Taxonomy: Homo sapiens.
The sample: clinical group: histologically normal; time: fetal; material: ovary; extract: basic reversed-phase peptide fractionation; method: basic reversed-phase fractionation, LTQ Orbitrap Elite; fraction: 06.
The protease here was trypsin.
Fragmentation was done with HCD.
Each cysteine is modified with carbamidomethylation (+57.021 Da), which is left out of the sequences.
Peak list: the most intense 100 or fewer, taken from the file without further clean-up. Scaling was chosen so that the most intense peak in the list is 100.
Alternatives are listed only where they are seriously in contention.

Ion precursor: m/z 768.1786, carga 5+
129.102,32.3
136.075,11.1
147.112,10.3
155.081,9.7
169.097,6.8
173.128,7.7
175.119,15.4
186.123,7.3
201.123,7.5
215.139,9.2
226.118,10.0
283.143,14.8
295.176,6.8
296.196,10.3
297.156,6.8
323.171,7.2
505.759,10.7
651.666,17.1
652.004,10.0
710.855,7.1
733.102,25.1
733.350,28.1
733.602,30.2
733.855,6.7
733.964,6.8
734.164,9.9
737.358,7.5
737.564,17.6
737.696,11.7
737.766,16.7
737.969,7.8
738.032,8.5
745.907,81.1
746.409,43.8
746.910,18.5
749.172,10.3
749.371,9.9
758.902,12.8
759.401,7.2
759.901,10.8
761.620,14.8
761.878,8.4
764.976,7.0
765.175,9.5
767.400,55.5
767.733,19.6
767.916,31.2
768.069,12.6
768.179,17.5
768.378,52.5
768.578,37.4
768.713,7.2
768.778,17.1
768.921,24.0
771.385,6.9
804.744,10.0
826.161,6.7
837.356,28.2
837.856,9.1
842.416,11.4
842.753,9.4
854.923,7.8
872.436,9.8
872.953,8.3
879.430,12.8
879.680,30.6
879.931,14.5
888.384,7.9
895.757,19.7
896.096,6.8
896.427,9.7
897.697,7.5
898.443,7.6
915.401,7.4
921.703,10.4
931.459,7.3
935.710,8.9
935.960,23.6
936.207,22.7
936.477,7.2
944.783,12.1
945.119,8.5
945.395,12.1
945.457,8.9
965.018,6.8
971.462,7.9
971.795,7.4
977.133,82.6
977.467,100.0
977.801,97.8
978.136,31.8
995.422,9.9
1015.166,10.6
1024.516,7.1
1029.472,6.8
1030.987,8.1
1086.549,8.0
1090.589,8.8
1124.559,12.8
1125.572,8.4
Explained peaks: 175.119 y1+ +R, 505.759 y11++, 842.416 y18++, 651.666 y20+++ +IR, 737.696 y22+++ +EE, 895.757 y26+++, 944.783 y27+++ +F, 977.133 y28+++ +P, 737.358 y36^5, 155.081 b2+ +PG, 323.171 b4+ +PA, 295.176 a4+, 768.179 prec^5, 226.118 int(GPA), 652.004 y20+++ M+1, 737.564 y36^5 M+1, 737.766 y36^5 M+2, 737.969 y36^5 M+3, 738.032 y22+++ M+1, 768.378 prec^5 M+1, 768.578 prec^5 M+2, 768.778 prec^5 M+3, 896.096 y26+++ M+1, 896.427 y26+++ M+2, 945.119 y27+++ M+1, 945.457 y27+++ M+2, 977.467 y28+++ M+1, 977.801 y28+++ M+2, 978.136 y28+++ M+3
Likeliest peptide: PGPATDAGKIPFCDAKEEIRAGLESSEGGGGPERPGAR
Estimated confidence: very likely, 90%
Mods: only the fixed ones
Elemental formula: C161H258N50O57S
Calculated mass: 3835.8548 Da
Error: +0.5 ppm
Explained intensity: 40%
From protein: Stearoyl-CoA desaturase 5 (SCD5, Q86SK9)
Residues: 2-39
Species: Homo sapiens